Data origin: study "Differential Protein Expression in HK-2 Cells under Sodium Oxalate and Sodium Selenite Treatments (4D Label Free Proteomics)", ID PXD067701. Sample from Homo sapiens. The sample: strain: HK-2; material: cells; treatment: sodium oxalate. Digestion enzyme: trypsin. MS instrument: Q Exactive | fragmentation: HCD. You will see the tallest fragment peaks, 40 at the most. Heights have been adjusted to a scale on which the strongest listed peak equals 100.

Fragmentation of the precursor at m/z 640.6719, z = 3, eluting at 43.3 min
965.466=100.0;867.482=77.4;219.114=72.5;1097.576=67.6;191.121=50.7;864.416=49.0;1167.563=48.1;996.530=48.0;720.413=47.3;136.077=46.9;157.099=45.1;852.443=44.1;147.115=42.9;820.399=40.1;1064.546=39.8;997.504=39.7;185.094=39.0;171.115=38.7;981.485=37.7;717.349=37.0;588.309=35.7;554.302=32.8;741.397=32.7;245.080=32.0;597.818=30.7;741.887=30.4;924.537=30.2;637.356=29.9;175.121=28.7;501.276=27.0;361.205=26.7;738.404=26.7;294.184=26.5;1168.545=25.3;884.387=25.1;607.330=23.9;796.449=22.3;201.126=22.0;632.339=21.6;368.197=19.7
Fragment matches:
  175.121 y1 +R
  368.197 b4
  1167.563 b13
  864.416 b18-H2O(2+)
Leading candidate: APAQAPTSGADLSAHLWAR
Posterior probability: 30%
Neutral mass: 1918.994 Da